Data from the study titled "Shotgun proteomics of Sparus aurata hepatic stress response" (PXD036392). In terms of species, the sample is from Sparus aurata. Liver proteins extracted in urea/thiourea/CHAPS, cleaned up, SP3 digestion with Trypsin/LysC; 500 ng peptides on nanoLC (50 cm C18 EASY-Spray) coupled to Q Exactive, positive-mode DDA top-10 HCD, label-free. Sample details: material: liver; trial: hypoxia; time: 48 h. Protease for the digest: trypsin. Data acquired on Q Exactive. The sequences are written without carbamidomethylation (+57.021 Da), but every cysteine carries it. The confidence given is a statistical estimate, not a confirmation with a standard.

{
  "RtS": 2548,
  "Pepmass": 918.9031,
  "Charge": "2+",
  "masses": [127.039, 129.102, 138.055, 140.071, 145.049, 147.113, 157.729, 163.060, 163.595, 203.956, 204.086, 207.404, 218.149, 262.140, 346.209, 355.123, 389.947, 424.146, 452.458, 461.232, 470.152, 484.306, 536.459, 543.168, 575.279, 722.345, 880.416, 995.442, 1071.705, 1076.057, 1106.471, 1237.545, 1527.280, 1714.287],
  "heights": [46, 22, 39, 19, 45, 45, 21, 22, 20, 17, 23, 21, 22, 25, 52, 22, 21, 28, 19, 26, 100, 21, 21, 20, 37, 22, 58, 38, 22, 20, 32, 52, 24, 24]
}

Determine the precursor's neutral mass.
The m/z less the proton mass (1.00728), all multiplied by 2, is 1835.792 Da.

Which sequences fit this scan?
QENDLNQDSAFNDGAAK (confidence 99%)

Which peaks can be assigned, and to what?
[(147.11, "y1+"), (218.15, "y2+"), (346.21, "y4+"), (461.23, "y5+"), (575.28, "y6+"), (722.35, "y7+"), (880.42, "y9+"), (995.44, "y10+"), (1237.55, "y12+"), (129.10, "y1-H2O+"), (1106.47, "y11-NH3+"), (355.12, "b3-NH3+"), (470.15, "b4-NH3+")]

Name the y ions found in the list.
y1, y2, y4, y5, y6, y7, y9, y10 and y12.

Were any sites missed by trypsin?
Zero.

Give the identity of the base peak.
Ion: b4-NH3+. m/z: 470.152. Corresponds to the first 4 residues (QEND), charge 1+ after loss of ammonia.